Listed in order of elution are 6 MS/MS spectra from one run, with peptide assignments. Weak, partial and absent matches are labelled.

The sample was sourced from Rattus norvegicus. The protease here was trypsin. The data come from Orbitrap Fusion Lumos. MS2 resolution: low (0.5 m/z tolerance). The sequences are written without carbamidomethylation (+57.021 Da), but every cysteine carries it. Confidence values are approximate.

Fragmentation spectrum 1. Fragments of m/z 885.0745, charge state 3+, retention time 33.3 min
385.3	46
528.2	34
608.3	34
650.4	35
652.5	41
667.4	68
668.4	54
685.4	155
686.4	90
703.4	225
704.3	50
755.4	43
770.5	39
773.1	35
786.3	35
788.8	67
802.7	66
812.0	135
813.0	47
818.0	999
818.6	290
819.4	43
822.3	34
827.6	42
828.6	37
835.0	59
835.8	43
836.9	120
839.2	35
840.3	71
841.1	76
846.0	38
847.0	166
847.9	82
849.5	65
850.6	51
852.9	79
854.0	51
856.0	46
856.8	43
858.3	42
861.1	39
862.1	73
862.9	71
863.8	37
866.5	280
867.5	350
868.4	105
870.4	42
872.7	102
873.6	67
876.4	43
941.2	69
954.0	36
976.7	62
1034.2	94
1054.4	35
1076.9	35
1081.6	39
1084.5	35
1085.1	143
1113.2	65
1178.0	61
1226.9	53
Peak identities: 867.5 -> y17^2, 976.7 -> y19^2, 1034.2 -> y20^2, 1084.5 -> y21^2, 818.0 -> y24^3, 847.0 -> y25^3
Rank 1: DSPGETDAFGNSEGKEMVAAGDNKVK
Confidence in the match: 90%
Modified residues: none
Calculated monoisotopic mass: 2652.1973 Da
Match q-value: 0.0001
Protein's organism: Rattus norvegicus

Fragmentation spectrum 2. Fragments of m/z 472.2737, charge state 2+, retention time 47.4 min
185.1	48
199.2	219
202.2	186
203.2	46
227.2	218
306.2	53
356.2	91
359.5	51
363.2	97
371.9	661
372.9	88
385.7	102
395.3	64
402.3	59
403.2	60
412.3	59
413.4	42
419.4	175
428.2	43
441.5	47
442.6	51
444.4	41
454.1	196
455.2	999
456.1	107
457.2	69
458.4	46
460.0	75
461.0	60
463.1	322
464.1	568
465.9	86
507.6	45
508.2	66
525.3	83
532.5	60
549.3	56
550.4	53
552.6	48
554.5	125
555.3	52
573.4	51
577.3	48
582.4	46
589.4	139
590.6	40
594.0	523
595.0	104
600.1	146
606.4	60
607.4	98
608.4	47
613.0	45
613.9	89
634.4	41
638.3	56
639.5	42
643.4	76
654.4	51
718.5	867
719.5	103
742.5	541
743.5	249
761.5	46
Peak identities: 306.2 -> y2, 419.4 -> y3, 532.5 -> y4, 742.5 -> y6, 371.9 -> y6^2, 202.2 -> b2, 412.3 -> b4, 525.3 -> b5, 638.3 -> b6, 402.3 -> y3-17, 185.1 -> b2-17, 395.3 -> b4-17, 463.1 -> parent-18^2, 743.5 -> y6 13C
Rank 1: SNPLILMR
Confidence in the match: 95%
Modified residues: none
Calculated monoisotopic mass: 942.5321 Da
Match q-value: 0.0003
Protein's organism: Rattus norvegicus

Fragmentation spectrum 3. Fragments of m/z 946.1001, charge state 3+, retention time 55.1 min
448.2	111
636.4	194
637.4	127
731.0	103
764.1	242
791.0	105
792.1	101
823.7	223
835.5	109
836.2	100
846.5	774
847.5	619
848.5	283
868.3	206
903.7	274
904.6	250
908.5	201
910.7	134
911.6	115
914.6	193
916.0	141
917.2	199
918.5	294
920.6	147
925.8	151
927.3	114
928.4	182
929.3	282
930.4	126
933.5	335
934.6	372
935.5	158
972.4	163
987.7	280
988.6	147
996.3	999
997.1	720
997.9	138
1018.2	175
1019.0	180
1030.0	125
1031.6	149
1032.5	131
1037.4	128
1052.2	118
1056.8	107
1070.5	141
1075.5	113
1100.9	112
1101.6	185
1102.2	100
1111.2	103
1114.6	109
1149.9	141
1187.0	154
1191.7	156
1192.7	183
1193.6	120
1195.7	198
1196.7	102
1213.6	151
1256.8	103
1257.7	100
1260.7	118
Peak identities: 448.2 -> y4, 636.4 -> y6, 846.5 -> y8, 1031.6 -> y10, 1191.7 -> y11, 791.0 -> y14^2, 1149.9 -> y20^2, 933.5 -> b7, 1256.8 -> b10, 823.7 -> b13^2, 903.7 -> b14^2, 996.3 -> b16^2, 1257.7 -> b10 13C
Rank 1: YYLVHQEPPENFQCNAPLGMESGR
Confidence in the match: 90%
Modified residues: only the fixed ones
Calculated monoisotopic mass: 2835.2745 Da
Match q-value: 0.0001
Protein's organism: Rattus norvegicus

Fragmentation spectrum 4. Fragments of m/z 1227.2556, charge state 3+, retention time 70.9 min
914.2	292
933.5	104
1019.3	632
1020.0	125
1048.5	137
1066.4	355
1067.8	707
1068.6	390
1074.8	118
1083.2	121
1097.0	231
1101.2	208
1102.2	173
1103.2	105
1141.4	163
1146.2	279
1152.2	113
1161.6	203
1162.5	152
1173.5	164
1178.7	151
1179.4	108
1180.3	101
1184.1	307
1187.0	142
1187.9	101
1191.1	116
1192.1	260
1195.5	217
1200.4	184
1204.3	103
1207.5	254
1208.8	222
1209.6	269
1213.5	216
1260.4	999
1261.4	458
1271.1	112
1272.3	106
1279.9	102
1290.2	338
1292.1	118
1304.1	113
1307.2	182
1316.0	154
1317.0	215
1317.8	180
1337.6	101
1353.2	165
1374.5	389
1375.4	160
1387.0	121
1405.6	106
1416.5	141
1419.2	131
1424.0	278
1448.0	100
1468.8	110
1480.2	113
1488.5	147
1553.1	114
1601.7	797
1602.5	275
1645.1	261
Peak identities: 914.2 -> y17^2, 1019.3 -> y19^2, 1083.2 -> y20^2, 1260.4 -> y23^2, 1317.0 -> y24^2, 1374.5 -> y25^2, 1424.0 -> y26^2, 1488.5 -> y27^2, 1553.1 -> y28^2, 1601.7 -> y29^2, 1067.8 -> y29^3, 1645.1 -> y30^2, 1184.1 -> y32^3, 933.5 -> b8, 1048.5 -> b9, 1161.6 -> b10 or b20^2
Rank 1: MLFSPEEVDLPQEQPLPDQQGSPKPGEESLSDR
Confidence in the match: 90%
Modified residues: none
Calculated monoisotopic mass: 3678.7359 Da
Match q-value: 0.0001
Protein's organism: Rattus norvegicus

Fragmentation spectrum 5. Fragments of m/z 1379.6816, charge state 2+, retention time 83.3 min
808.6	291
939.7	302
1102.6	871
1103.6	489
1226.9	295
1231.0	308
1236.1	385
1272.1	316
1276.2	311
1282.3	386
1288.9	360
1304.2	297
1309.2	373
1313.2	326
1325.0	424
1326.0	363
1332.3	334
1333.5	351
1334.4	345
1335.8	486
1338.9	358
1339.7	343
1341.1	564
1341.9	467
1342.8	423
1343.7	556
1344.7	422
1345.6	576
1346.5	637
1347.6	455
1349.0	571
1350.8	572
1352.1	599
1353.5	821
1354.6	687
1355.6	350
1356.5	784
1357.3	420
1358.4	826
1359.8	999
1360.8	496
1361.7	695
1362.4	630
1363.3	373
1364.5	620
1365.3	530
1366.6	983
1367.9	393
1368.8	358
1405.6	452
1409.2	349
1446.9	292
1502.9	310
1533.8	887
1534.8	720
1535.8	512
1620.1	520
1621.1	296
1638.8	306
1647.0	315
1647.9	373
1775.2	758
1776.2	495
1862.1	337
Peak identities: 808.6 -> y7, 939.7 -> y8, 1102.6 -> y9, 1288.9 -> y11, 1446.9 -> y13, 1533.8 -> y14, 1647.0 -> y15, 1862.1 -> y17, 1103.6 -> y9 13C, 1534.8 -> y14 13C, 1647.9 -> y15 13C
Rank 1: LGLEGGAIADSQISASSVYMGFMGLQR
Confidence in the match: 90%
Modified residues: none
Calculated monoisotopic mass: 2757.3466 Da
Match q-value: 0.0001
Protein's organism: Rattus norvegicus

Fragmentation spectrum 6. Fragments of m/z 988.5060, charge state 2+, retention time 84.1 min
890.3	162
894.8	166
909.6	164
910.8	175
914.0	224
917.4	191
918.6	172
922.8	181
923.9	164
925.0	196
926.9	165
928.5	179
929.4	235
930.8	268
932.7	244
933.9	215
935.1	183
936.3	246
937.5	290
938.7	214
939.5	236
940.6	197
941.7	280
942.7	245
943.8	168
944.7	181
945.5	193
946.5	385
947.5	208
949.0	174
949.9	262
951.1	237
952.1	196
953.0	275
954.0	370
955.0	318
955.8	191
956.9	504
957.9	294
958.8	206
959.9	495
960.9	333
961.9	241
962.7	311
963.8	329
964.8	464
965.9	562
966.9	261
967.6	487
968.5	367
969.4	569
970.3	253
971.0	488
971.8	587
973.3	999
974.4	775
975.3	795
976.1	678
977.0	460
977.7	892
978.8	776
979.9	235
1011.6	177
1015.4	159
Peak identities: none
Rank 1: GRFCGGKLPEPIVSTDSR
Confidence in the match: 60%